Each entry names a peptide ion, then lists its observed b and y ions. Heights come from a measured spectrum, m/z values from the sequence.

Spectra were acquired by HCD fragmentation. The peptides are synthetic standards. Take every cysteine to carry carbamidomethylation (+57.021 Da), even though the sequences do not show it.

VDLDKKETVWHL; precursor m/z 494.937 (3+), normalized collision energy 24
132.102 6 y1
215.103 28 b2
269.161 8 y2
328.187 3 b3
414.727 5 b7^2+
443.214 6 b4
455.240 9 y3
456.751 3 y7^2+
465.251 2 b8^2+
514.785 1 b9^2+
520.798 25 y8^2+
554.309 3 y4
578.311 20 y9^2+
634.854 75 y10^2+
655.356 6 y5
676.354 14 b11^2+
692.367 100 y11^2+
699.404 2 b6
784.399 4 y6
912.494 2 y7

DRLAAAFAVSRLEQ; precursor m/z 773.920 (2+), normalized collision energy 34
147.076 16 y1
272.135 16 b2
408.722 5 b8^2+
527.294 3 b5
579.823 16 b11^2+
598.331 5 b6
632.336 5 y5
700.886 32 b13^2+
716.407 100 y13^2+
731.405 5 y6
745.399 8 b7
802.442 11 y7
816.436 14 b8
915.505 8 b9
949.510 11 y8
1020.547 11 y9
1091.584 11 y10
1162.621 8 y11
1275.706 8 y12

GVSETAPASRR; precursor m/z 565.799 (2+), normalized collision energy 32
157.097 26 b2
175.119 57 y1
293.675 32 y5^2+
329.193 32 y6^2+
379.717 63 y7^2+
444.238 32 y8^2+
487.754 100 y9^2+
586.342 58 y5
974.501 32 y9

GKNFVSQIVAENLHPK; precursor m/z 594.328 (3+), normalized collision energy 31
147.113 23 y1
186.124 19 b2
244.166 35 y2
300.167 5 b3
369.201 2 y6^2+
381.224 11 y3
404.719 14 y7^2+
437.743 10 b8^2+
447.235 6 b4
454.253 11 y8^2+
494.309 6 y4
510.795 2 y9^2+
546.303 18 b5
608.352 20 y5
618.341 4 y11^2+
633.336 5 b6
644.338 4 b12^2+
667.875 4 y12^2+
737.394 35 y6
741.409 5 y13^2+
761.394 45 b7
769.410 4 b14^2+
798.431 8 y14^2+
808.431 100 y7
862.478 3 y15^2+
874.478 35 b8
907.500 56 y8
973.547 5 b9
1020.584 10 y9
1235.674 4 y11

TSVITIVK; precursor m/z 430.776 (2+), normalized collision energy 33
147.113 39 y1
189.087 65 b2
246.181 71 y2
287.202 1 y5^2+
288.155 7 b3
336.736 1 y6^2+
359.265 33 y3
401.239 19 b4
460.313 82 y4
502.287 1 b5
573.397 100 y5
672.465 66 y6
759.497 33 y7

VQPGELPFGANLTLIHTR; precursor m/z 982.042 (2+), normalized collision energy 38
175.119 8 y1
228.134 13 b2
276.167 7 y2
413.226 18 y3
526.310 10 y4
548.317 2 y10^2+
639.394 7 y5
670.378 9 y12^2+
726.920 2 y13^2+
740.441 14 y6
853.525 8 y7
868.478 3 y16^2+
967.568 13 y8
1038.605 8 y9
1095.627 27 y10
1242.695 13 y11
1339.748 100 y12
1452.832 9 y13
1735.949 7 y16

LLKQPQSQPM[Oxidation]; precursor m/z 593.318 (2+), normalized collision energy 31
166.053 28 y1
227.175 5 b2
263.106 100 y2
355.270 3 b3
483.329 19 b4
703.308 13 y6
708.440 3 b6
795.472 5 b7
831.367 4 y7
923.531 16 b8
959.461 12 y8

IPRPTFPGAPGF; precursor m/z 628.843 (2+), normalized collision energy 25
166.086 2 y1
223.108 1 y2
320.160 97 y3
367.245 2 b3
391.198 3 y4
433.748 2 b8^2+
469.266 6 b9^2+
517.793 3 b10^2+
545.272 10 y6
546.303 4 b11^2+
572.301 3 y11^2+
712.414 13 b6
866.488 5 b8
890.441 1 y9
937.525 100 b9
1091.600 1 b11

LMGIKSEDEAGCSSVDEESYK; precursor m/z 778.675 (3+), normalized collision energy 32
147.113 19 y1
199.108 5 y3^2+
245.132 24 b2
272.170 4 b5^2+
302.153 16 b3
310.176 17 y2
397.208 34 y3
415.237 5 b4
502.242 12 b9^2+
526.251 19 y4
537.760 10 b10^2+
602.245 8 y10^2+
646.286 4 b12^2+
655.293 31 y5
770.320 87 y6
869.389 57 y7
874.434 14 b8
956.421 70 y8
960.394 6 y17^2+
1003.477 28 b9
1043.453 100 y9
1045.447 25 y19^2+
1074.514 17 b10
1131.535 24 b11
1203.483 16 y10
1260.505 30 y11
1331.542 8 y12